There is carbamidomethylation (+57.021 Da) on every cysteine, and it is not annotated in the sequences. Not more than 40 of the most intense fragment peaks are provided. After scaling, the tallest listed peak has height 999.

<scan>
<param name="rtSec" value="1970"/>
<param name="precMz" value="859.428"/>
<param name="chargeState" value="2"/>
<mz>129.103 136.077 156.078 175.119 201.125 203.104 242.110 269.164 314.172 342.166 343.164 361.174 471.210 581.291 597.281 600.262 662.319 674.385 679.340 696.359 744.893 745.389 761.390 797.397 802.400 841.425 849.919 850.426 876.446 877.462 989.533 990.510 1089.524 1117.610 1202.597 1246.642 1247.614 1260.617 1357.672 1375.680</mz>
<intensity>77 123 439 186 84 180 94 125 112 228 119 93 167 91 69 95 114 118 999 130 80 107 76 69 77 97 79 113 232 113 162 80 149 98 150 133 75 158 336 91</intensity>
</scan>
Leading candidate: TTGTPPDSSLVTYELH, 0.90
Modified residues: none
Chemical formula: C75H116N18O28
Calculated monoisotopic mass: 1716.8206 Da
Matched intensity: 48%
Bonds covered: 7 of 15
Peptide ends: one end was not made by the enzyme
Order not shown by the fragments: G3-T4, P6-L10, T12-E14
Fragment annotation:
m/z 136.077: imm Y
m/z 156.078: y1
m/z 201.125: int SL
m/z 203.104: b2
m/z 269.164: y2
m/z 343.164: b4-18
m/z 361.174: b4
m/z 662.319: y5
m/z 679.340: y12^2
m/z 761.390: y6
m/z 850.426: precursor-18^2
m/z 1260.617: y11
m/z 1357.672: y12

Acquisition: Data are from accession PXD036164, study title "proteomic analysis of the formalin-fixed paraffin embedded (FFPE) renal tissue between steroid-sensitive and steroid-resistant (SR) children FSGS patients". The sample is from Homo sapiens. Conditions of this sample: material: kidney biopsy, formalin-fixed paraffin-embedded; clinical group: focal segmental glomerulosclerosis (children). Cleavage enzyme: trypsin. Recorded with HCD fragmentation (instrument: Q Exactive HF).